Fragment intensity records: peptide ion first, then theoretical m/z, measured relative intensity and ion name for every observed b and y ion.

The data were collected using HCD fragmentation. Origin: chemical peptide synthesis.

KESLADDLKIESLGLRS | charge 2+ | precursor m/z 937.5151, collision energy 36
258.145[38] b2+ | 262.151[11] y2+ | 345.177[24] b3+ | 375.235[8] y3+ | 432.257[37] y4+ | 458.261[17] b4+ |
501.801[6] y9++ | 529.298[21] b5+ | 545.341[23] y5+ | 558.343[5] y10++ | 615.856[5] y11++ | 632.373[73] y6+ |
644.325[35] b6+ | 673.370[7] y12++ | 708.888[12] y13++ | 759.352[40] b7+ | 761.415[79] y7+ | 765.430[13] y14++ |
808.946[48] y15++ | 872.436[16] b8+ | 873.468[23] y16++ | 874.499[100] y8+ | 884.994[9] b16++ | 1000.531[16] b9+ |
1002.594[69] y9+ | 1113.615[8] b10+ | 1115.678[59] y10+ | 1230.705[41] y11+ | 1242.658[3] b11+ | 1345.732[34] y12+ |
1416.769[32] y13+ | 1529.853[4] y14+ | 1616.885[5] y15+

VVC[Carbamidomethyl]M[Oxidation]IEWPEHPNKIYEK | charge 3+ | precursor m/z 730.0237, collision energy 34
147.113[100] y1+ | 199.144[28] b2+ | 439.219[27] y3+ | 514.780[16] y8++ | 619.294[15] b5+ | 627.828[66] y10++ |
720.867[70] y11++ | 785.388[15] y12++ | 841.930[18] y13++ | 891.493[88] y7+ | 915.448[20] y14++ | 995.464[23] y15++ |
1028.552[35] y8+ | 1157.595[18] y9+ | 1254.648[73] y10+ | 1440.727[15] y11+

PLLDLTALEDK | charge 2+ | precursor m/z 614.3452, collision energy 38
147.113[29] y1+ | 211.144[100] b2+ | 262.140[31] y2+ | 324.228[10] b3+ | 391.182[18] y3+ | 439.255[24] b4+ |
504.266[28] y4+ | 552.339[4] b5+ | 575.304[24] y5+ | 676.351[21] y6+ | 724.424[3] b7+ | 789.435[19] y7+ |
904.462[31] y8+ | 1017.546[41] y9+ | 1130.630[16] y10+

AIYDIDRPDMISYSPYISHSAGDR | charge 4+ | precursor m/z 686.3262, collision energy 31
175.119[15] y1+ | 185.128[54] b2+ | 290.146[1] y2+ | 321.651[10] y6++ | 347.167[5] y3+ | 348.192[3] b3+ |
365.167[15] y7++ | 368.181[4] y10+++ | 418.204[8] y4+ | 421.709[12] y8++ | 463.219[8] b4+ | 503.241[10] y9++ |
505.237[26] y5+ | 530.259[3] b9++ | 551.767[100] y10++ | 595.283[51] y11++ | 595.779[25] b10++ | 642.295[25] y6+ |
676.815[13] y12++ | 684.658[10] y18+++ | 720.331[29] y13++ | 723.001[14] y19+++ | 729.327[74] y7+ | 760.695[23] y20+++ |
776.873[3] y14++ | 777.369[7] b13++ | 799.038[33] y21+++ | 799.379[39] b21+++ | 842.393[30] y15++ | 842.411[30] y8+ |
853.392[65] y22+++ | 948.433[2] y17++ | 1005.475[14] y9+ | 1026.484[3] y18++ | 1059.510[4] b9+ | 1102.528[50] y10+ |
1119.530[11] b19++ | 1189.560[18] y11+ | 1190.551[15] b10+ | 1303.635[2] b11+ | 1352.623[4] y12+ | 1439.655[6] y13+

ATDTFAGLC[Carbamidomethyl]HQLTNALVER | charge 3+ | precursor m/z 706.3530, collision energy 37
173.092[57] b2+ | 175.119[54] y1+ | 288.119[11] b3+ | 304.162[19] y2+ | 389.167[22] b4+ | 403.230[23] y3+ |
516.314[17] y4+ | 536.235[6] b5+ | 587.351[19] y5+ | 590.825[36] y10++ | 670.841[23] y11++ | 701.394[36] y6+ |
727.383[6] y12++ | 755.893[36] y13++ | 791.412[47] y14++ | 802.442[81] y7+ | 864.946[25] y15++ | 915.526[100] y8+ |
972.983[9] y17++ | 1043.584[81] y9+ | 1180.643[42] y10+ | 1340.674[26] y11+ | 1453.758[6] y12+ | 1510.779[12] y13+

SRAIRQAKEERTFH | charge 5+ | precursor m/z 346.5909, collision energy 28
156.077[100] y1+ | 244.140[12] b2+ | 280.651[10] y4++ | 292.685[56] b5++ | 303.145[14] y2+ | 304.523[3] b8+++ |
315.178[21] b3+ | 339.842[4] y8+++ | 345.172[52] y5++ | 347.537[18] b9+++ | 356.714[85] b6++ | 390.551[3] b10+++ |
392.233[59] b7++ | 404.193[3] y3+ | 409.693[80] y6++ | 428.262[10] b4+ | 434.562[9] y10+++ | 442.585[4] b11+++ |
456.280[21] b8++ | 473.741[9] y7++ | 495.936[9] y12+++ | 560.294[3] y4+ | 584.363[6] b5+ | 585.323[3] b10++ |
689.337[6] y5+ | 818.379[4] y6+

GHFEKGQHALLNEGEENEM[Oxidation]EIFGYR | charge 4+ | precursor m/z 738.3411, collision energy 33
175.119[35] y1+ | 195.088[52] b2+ | 271.640[2] y4++ | 338.182[8] y2+ | 342.156[18] b3+ | 395.204[46] y3+ |
461.220[4] b8++ | 466.221[2] y7++ | 471.199[9] b4+ | 487.913[2] b13+++ | 496.738[17] b9++ | 542.272[100] y4+ |
549.934[3] b15+++ | 553.281[18] b10++ | 599.294[3] b5+ | 609.823[15] b11++ | 655.356[41] y5+ | 666.844[17] b12++ |
673.977[4] b18+++ | 731.365[14] b13++ | 759.876[15] b14++ | 784.399[44] y6+ | 824.397[20] b15++ | 888.919[10] b16++ |
921.433[10] b8+ | 931.434[14] y7+ | 945.940[7] b17++ | 992.470[10] b9+ | 1010.461[5] b18++ | 1060.477[5] y8+ |
1105.554[6] b10+ | 1148.500[2] b20++ | 1174.520[4] y9+ | 1218.638[6] b11+ | 1332.681[2] b12+

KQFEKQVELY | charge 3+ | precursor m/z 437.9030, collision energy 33
182.081[100] y1+ | 257.161[11] b2+ | 295.165[14] y2+ | 395.216[9] b6++ | 404.229[10] b3+ | 444.751[6] b7++ |
509.272[6] b8++ | 533.272[20] b4+ | 565.814[3] b9++ | 661.367[12] b5+ | 789.425[9] b6+ | 1017.536[4] b8+